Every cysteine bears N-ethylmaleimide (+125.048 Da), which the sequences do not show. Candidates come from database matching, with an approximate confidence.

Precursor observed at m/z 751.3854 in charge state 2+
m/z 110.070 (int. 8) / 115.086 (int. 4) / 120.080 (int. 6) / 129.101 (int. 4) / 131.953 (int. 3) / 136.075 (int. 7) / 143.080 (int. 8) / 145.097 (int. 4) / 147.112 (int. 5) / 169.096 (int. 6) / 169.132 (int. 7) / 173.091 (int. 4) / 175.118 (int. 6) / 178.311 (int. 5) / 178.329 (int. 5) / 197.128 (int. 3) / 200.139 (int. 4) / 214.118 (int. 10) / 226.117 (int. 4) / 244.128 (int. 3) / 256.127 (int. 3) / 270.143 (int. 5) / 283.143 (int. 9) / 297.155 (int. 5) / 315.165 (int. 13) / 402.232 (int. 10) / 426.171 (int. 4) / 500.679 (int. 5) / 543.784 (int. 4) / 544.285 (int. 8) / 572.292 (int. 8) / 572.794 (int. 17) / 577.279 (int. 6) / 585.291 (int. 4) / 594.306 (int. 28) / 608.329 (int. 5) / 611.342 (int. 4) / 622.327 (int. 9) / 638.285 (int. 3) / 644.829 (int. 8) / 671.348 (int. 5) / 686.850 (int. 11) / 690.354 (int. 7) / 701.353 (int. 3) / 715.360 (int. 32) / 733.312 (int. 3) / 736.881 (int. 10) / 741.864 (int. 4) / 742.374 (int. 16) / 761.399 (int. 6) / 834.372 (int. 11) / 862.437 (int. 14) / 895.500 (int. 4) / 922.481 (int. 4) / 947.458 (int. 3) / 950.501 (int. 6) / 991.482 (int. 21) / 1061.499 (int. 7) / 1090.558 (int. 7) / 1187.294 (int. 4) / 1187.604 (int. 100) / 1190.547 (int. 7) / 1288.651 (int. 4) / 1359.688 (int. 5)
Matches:
- AAATPVETALWTDR (prob. 99%)
Mods: none
Theoretical neutral mass: 1500.7573 Da
Intensity explained: 57%
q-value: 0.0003
Fragment matches: 115.086 (a(2)), 143.080 (b(2)), 145.097 (internal AT-CO), 169.132 (internal PV-CO), 173.091 (internal AT), 175.118 (y(1)), 197.128 (internal PV), 214.118 (b(3)), 226.117 (internal AAT-H2O), 244.128 (internal AAT), 270.143 (internal ATP), 297.155 (b(4)-H2O), 315.165 (b(4)), 577.279 (y(4)), 585.291 (y(10)-H2O++), 594.306 (y(10)++), 611.342 (internal PVETAL), 622.327 (b(7)-H2O), 644.829 (y(11)++), 671.348 (y(12)-H2O++), 690.354 (y(5)), 742.374 (parent-H2O++), 761.399 (y(6)), 862.437 (y(7)), 991.482 (y(8)), 1090.558 (y(9)), 1187.604 (y(10)), 1288.651 (y(11)), 1359.688 (y(12))

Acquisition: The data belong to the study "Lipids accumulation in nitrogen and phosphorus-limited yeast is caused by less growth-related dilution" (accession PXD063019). Organisms in this study: Yarrowia lipolytica and Rhodotorula toruloides. The sample: strain: IFO0880; material: cells; method: label-free data-dependent acquisition, Orbitrap Fusion Lumos. Protease for the digest: trypsin. Fragmentation technique: HCD.